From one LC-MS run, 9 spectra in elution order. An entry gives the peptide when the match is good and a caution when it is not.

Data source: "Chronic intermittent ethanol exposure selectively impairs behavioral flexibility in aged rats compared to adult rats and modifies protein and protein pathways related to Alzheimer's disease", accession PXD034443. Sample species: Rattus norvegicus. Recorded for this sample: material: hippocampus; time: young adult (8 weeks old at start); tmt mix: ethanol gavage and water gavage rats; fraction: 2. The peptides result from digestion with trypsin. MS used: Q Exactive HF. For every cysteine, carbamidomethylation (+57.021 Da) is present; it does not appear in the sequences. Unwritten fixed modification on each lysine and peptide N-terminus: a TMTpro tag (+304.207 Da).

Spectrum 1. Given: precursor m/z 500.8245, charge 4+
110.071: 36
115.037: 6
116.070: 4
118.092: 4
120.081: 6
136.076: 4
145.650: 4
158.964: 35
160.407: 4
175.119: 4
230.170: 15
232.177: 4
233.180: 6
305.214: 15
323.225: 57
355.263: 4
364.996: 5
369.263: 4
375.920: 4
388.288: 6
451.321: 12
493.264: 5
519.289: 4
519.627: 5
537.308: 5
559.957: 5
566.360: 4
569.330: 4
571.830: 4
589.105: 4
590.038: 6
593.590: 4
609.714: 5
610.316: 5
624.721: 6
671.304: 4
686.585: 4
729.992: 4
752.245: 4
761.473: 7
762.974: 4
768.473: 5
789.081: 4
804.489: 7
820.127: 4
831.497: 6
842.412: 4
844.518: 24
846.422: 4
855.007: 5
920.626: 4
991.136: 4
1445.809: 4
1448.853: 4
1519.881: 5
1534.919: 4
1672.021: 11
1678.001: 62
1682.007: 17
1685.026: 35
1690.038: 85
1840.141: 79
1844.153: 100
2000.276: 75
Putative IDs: no confident match
Observed mass: 1999.269 Da

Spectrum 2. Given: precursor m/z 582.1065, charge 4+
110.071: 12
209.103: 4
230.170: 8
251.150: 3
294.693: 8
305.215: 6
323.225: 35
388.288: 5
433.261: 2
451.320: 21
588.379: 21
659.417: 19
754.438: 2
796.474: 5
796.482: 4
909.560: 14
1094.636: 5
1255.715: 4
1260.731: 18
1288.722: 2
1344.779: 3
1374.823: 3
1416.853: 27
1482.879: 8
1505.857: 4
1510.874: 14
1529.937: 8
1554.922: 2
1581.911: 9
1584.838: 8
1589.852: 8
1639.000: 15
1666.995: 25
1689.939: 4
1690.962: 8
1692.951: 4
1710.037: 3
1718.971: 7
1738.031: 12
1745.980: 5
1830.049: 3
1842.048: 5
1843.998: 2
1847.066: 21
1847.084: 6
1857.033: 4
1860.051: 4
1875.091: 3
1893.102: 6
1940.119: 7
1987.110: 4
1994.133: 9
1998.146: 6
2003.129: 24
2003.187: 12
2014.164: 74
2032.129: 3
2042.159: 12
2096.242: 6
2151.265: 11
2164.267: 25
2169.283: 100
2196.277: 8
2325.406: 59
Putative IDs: no confident match
Observed mass: 2324.397 Da

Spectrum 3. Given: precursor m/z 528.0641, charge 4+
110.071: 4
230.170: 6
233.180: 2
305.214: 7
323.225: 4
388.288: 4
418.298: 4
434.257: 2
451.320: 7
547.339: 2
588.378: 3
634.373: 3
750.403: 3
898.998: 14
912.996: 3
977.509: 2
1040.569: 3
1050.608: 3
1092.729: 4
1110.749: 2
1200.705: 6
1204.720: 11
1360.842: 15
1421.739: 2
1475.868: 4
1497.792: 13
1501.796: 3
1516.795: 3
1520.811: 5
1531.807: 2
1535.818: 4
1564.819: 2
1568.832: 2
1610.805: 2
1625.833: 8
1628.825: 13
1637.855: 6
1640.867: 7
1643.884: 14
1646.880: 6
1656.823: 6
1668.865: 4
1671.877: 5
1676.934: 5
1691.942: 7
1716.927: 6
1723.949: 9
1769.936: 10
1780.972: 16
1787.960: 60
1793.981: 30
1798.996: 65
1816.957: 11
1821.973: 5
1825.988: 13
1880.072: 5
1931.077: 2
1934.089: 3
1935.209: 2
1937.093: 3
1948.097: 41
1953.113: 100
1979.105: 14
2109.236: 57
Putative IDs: none found
Observed mass: 2108.227 Da

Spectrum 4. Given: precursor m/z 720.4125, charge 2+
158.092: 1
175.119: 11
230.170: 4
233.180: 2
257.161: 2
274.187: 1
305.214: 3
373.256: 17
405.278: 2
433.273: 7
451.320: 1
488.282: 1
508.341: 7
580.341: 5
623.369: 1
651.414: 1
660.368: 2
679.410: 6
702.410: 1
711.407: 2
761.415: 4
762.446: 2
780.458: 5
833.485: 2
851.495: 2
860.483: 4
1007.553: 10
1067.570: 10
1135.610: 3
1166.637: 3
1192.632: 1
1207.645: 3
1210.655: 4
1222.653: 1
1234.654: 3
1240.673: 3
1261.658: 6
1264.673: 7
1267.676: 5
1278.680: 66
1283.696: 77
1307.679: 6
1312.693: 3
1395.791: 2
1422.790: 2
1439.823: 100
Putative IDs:
  QFVTATDVVR [0.99]
Calculated monoisotopic mass: 1438.8105 Da
Observed mass: 1438.810 Da
Peak identities:
158.092 → y1-17
175.119 → y1
257.161 → y2-17
274.187 → y2
305.214 → tag ion
373.256 → y3
405.278 → a1
433.273 → b1
488.282 → y4
580.341 → b2
651.414 → a3
660.368 → y6
679.410 → b3
711.407 → p-18^2
761.415 → y7
762.446 → b4-18
780.458 → b4
833.485 → b5-18
851.495 → b5
860.483 → y8
1007.553 → y9
1067.570 → b7
1166.637 → b8
1439.823 → p

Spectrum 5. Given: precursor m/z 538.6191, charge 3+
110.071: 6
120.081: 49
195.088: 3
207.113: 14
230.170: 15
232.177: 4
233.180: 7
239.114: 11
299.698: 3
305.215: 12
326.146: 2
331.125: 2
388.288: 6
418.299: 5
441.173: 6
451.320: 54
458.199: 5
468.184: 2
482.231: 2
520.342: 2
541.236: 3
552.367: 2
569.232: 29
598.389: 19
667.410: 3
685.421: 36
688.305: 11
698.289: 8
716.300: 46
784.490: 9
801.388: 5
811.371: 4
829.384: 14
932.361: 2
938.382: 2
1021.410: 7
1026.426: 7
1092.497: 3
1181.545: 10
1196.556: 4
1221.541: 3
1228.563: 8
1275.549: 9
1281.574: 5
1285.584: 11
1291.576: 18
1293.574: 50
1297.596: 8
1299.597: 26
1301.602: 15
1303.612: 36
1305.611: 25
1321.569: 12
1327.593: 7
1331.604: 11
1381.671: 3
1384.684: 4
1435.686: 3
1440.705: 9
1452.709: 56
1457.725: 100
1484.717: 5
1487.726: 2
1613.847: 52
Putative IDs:
  IS(ph)ESQSFK [0.20]
  ISES(ph)QSFK [0.20]
Observed mass: 1612.835 Da
Peak identities for the leading candidate:
120.081 → Imm-F
299.698 → y2^2
305.215 → tag ion
418.299 → b1
451.320 → y1
598.389 → y2
667.410 → y3-18
685.421 → y3
1196.556 → y7
1613.847 → p

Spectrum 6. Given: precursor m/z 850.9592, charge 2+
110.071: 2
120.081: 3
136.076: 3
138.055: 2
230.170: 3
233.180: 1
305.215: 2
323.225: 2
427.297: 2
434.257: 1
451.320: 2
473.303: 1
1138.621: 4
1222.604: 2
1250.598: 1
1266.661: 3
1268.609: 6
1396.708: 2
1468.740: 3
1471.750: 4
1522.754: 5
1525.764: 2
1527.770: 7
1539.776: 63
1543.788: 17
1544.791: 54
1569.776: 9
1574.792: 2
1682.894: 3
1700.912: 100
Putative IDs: unassigned
Observed mass: 1699.904 Da

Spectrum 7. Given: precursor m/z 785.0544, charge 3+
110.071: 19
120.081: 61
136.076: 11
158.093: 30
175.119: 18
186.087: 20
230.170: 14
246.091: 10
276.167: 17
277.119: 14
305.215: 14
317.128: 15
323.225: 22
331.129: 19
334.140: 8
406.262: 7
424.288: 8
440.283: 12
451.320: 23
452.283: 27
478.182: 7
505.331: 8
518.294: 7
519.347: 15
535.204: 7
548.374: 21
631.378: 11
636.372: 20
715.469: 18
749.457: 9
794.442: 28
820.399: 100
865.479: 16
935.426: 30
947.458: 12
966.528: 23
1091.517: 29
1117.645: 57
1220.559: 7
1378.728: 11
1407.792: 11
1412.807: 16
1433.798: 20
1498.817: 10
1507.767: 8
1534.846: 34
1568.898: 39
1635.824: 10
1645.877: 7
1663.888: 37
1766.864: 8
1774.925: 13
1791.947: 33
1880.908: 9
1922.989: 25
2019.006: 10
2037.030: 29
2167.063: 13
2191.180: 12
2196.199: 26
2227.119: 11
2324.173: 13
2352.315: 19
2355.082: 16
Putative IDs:
  NAMNMQETYTAYLIETR [0.90]
Calculated monoisotopic mass: 2352.1415 Da
Observed mass: 2352.141 Da
Peak identities:
136.076 → Imm-Y
158.093 → y1-17
175.119 → y1
276.167 → y2
305.215 → tag ion
518.294 → y4
631.378 → y5
794.442 → y6
865.479 → y7
966.528 → y8

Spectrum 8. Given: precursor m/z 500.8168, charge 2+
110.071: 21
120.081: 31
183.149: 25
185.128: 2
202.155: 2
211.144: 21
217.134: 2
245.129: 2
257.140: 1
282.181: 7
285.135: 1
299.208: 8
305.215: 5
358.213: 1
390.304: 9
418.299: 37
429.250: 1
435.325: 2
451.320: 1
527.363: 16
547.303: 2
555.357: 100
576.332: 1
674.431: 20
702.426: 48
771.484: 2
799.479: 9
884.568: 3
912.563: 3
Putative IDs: none found
Observed mass: 999.619 Da

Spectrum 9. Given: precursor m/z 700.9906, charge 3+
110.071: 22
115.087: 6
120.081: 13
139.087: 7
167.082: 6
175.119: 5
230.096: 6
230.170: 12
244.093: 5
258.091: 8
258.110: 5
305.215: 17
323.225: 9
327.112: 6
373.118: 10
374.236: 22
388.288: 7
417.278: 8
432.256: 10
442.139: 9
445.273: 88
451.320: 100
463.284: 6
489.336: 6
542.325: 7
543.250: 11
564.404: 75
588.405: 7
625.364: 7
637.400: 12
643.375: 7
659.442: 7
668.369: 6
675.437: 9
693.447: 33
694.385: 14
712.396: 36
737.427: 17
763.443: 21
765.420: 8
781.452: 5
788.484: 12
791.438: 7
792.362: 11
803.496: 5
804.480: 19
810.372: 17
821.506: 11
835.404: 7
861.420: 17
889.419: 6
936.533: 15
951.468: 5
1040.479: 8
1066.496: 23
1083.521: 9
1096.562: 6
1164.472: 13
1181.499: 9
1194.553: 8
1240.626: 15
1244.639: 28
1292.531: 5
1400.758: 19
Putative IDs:
  S(ph)APTS(ph)PCDQELK [0.98]
Calculated monoisotopic mass: 2099.9497 Da
Observed mass: 2099.950 Da
Peak identities:
230.096 → PC-28 internal
244.093 → DQ internal
258.091 → PC internal
258.110 → QE internal
305.215 → tag ion
373.118 → PCD internal
445.273 → b2-98
451.320 → y1
542.325 → b3-98
543.250 → b2
564.404 → y2
643.375 → b4-98
675.437 → y3-18
693.447 → y3
803.496 → y4-18
804.480 → y4-17
810.372 → b5-98
821.506 → y4
936.533 → y5
1096.562 → y6